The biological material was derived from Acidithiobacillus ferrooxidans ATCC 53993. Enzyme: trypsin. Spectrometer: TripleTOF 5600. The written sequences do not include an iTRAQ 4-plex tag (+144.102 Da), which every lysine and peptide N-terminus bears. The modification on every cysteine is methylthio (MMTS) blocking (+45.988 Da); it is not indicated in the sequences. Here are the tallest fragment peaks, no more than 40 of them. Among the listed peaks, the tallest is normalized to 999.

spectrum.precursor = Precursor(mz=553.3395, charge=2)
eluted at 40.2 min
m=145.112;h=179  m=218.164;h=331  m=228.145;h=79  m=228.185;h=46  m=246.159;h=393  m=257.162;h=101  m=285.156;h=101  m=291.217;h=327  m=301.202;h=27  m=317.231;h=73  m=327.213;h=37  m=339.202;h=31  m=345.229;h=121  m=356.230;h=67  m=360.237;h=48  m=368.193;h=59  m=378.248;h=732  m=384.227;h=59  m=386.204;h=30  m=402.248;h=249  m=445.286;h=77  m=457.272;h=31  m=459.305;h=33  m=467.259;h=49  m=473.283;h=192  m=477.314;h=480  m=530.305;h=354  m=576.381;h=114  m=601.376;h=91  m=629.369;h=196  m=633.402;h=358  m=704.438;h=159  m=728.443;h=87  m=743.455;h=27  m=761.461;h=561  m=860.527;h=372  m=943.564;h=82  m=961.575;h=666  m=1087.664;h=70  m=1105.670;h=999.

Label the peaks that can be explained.
291.22 [y1] | 378.25 [y2] | 477.31 [y3] | 576.38 [y4] | 633.40 [y5] | 704.44 [y6] | 761.46 [y7] | 860.53 [y8] | 246.16 [b1] | 345.23 [b2] | 402.25 [b3] | 473.28 [b4] | 530.31 [b5] | 629.37 [b6] | 728.44 [b7] | 360.24 [y2-H2O] | 459.31 [y3-H2O] | 743.46 [y7-H2O] | 327.21 [b2-H2O] | 218.16 [a1] | 317.23 [a2] | 445.29 [a4] | 601.38 [a6] | 285.16 [internal VGAG]

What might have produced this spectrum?
TVGAGVVSK [near certain, 99%]